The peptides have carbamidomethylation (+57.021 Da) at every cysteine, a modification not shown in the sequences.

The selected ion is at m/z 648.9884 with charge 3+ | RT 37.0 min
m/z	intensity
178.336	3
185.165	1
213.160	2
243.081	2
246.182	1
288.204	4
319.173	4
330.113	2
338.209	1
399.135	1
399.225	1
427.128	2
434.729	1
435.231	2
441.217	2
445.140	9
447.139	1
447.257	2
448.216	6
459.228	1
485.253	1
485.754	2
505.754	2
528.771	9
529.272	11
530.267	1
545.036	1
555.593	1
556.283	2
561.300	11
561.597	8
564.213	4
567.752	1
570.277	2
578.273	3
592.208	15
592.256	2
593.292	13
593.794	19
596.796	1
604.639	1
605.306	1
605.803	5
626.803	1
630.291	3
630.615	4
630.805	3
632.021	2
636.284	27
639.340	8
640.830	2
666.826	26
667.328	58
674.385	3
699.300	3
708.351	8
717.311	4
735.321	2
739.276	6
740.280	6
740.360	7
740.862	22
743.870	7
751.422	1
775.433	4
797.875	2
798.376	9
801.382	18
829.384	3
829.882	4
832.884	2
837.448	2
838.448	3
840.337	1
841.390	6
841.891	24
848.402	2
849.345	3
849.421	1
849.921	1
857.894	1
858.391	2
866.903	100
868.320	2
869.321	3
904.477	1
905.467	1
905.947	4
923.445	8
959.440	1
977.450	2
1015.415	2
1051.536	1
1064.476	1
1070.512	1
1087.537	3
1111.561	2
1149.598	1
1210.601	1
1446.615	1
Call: VLMDAIYELNDHQDLR - very high
Molecular formula: C84H133N23O28S; Calculated mass: 1943.9411 Da; Precursor mass error: +1.2 ppm; Measured neutral mass: 1943.943 Da; Residues the ladder does not order: I6-Y7, L9-D14, L15-R16
Annotation: 866.903 -> y14 2+, 801.382 -> y13 2+, 923.445 -> y15 2+, 708.351 -> y11 2+, 743.870 -> y12 2+, 829.882 -> b14 2+ isotope, 288.204 -> y2, 829.384 -> b14 2+, 578.273 -> y14 3+, 505.754 -> y8 2+, 213.160 -> b2, 858.391 -> y14-NH3 2+, 441.217 -> b4-H2O, 570.277 -> y9 2+, 530.267 -> b5, 857.894 -> y14-H2O 2+, 185.165 -> a2, 459.228 -> b4

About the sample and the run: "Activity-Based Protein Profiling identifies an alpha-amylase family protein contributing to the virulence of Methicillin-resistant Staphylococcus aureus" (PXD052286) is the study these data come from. Derived from Staphylococcus aureus. Activity-based protein profiling was used to find active retaining glycosidases in methicillin-resistant Staphylococcus aureus as possible drug targets. Live USA300 JE2 cells were labelled with a cocktail of three biotinylated glycosidase probes or with DMSO vehicle, in three biological replicates, and the probe-bound proteins were enriched on streptavidin and identified by LC-MS/MS. Candidate enzymes were then tested by CRISPRi silencing for growth, biofilm formation and virulence. The sample: strain: USA300 JE2; material: cells; medium: tryptic soy agar with 100 mM MgCl2; time: 24 h growth; extract: streptavidin enrichment of probe-labelled proteins. Protein cleavage by trypsin. Recorded with CID fragmentation (instrument: LTQ Orbitrap).